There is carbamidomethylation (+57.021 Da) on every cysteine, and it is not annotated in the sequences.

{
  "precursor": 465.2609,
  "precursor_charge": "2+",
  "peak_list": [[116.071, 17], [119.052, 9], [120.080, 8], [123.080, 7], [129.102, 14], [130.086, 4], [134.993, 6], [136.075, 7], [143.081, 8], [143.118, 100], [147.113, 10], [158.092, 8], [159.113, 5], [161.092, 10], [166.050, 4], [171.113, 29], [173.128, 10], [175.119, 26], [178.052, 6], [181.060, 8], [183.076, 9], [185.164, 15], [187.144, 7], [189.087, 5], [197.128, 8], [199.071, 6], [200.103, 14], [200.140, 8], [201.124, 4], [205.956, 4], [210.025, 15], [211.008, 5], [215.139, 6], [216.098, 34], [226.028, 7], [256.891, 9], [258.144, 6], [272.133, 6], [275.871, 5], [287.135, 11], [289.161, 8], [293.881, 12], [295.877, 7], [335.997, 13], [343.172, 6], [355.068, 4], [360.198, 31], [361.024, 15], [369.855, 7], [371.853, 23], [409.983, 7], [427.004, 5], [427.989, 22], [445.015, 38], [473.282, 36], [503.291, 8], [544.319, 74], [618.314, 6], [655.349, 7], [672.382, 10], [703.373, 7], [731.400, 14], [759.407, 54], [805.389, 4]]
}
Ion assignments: 175.119 [y1 +R], 289.161 [y2 +N], 360.198 [y3 +A], 473.282 [y4 +I], 544.319 [y5 +A], 672.382 [y6 +Q], 759.407 [y7 +S], 171.113 [b2 +GI], 258.144 [b3 +S], 158.092 [y1-NH3], 272.133 [y2-NH3], 343.172 [y3-NH3], 655.349 [y6-NH3], 143.118 [a2], 173.128 [internal-IS-CO], 200.103 [internal-QA], 201.124 [internal-IS], 216.098 [internal-SQ], 287.135 [internal-SQA]
Best candidate: GISQAIANR [very strong, 99%]
Precursor mass error: -1.9 ppm | Share of listed intensity explained: 53% | Neutral mass: 928.507 Da | Order taken from the database: G1-I2

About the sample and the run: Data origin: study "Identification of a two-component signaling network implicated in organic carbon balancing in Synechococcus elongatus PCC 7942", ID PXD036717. The sample derives from Synechococcus elongatus PCC 7942 = FACHB-805. Conditions of this sample: strain: PCC 7942; material: cells; genotype: sucrose export strain (CscB-SPS); extract: streptavidin-enriched biotinylated proteins; comparison: ManS-APEX2 bait versus parent strain without fusion. Proteolysis: trypsin. Recorded on Q Exactive. Peaks come from MaxQuant's processed lists, in which most multiply charged fragments are given as 1+.